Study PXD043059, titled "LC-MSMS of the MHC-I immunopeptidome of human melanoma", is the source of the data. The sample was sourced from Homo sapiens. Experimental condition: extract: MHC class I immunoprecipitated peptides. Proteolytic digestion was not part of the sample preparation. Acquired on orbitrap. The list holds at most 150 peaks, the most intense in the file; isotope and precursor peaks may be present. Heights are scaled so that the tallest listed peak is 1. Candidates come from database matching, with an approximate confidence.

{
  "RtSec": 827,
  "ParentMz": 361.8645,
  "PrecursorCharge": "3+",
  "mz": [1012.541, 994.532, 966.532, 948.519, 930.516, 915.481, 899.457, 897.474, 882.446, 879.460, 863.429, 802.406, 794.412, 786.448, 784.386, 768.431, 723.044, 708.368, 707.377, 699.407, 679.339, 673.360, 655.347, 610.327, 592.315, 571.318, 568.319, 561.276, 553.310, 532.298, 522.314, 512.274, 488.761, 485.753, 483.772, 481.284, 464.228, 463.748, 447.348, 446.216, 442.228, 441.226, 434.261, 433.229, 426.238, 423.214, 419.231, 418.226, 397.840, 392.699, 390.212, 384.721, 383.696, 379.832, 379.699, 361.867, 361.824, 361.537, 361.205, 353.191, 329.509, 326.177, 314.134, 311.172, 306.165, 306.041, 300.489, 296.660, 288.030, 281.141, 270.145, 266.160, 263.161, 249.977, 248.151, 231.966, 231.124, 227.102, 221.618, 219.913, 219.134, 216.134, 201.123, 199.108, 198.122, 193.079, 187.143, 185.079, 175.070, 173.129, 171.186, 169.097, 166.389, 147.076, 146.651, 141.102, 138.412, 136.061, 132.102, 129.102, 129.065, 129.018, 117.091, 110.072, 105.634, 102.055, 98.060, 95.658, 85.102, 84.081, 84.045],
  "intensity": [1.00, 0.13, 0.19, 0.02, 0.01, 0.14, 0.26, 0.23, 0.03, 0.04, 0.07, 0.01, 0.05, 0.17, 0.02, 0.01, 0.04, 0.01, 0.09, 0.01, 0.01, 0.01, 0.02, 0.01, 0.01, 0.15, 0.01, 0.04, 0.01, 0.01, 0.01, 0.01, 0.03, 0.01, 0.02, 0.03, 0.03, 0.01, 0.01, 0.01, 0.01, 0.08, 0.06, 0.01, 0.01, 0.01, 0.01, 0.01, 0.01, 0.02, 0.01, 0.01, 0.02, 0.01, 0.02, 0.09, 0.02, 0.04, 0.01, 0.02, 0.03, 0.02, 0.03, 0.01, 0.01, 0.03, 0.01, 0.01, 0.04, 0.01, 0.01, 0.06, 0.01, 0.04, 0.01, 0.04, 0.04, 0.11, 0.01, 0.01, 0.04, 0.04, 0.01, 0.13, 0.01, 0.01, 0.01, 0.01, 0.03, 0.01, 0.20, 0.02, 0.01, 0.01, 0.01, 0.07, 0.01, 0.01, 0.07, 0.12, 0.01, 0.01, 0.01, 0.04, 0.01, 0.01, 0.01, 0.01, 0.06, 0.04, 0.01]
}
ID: APESKHKSSL (prob. 99%)
Modified residues: none
Backbone bonds with an ion: 9 of 9
Protein match: Dolichyl-diphosphooligosaccharide--protein glycosyltransferase subunit STT3B (STT3B, Q8TCJ2)
Protein positions: 6-15
Organism: Homo sapiens
Order not fixed by the main ion series: none
Fragment matches: 1012.541 = y(9); 897.474 = y(8)-H2O; 786.448 = y(7); 571.318 = y(5); 915.481 = y(8); 994.532 = y(9)-H2O; 199.108 = internal PE-CO; 227.102 = internal PE; 361.867 = precursor 3+; 141.102 = a(2); 132.102 = y(1); 266.160 = internal KH; 434.261 = y(4); 216.134 = internal SK; 219.134 = y(2); 84.081 = imm(K-NH3); 110.072 = imm(H); 175.070 = internal SS; 481.284 = internal SKHK; 314.134 = internal PES; 169.097 = b(2); 353.191 = internal SKH; 102.055 = imm(E); 699.407 = y(6); 198.122 = internal SK-H2O; 384.721 = y(7)-H2O 2+; 553.310 = y(5)-H2O; 147.076 = internal SS-CO; 442.228 = internal PESK; 306.165 = y(3); 201.123 = y(2)-H2O; 768.431 = y(7)-H2O; 270.145 = a(3); 84.045 = imm(E-H2O); 433.229 = b(8) 2+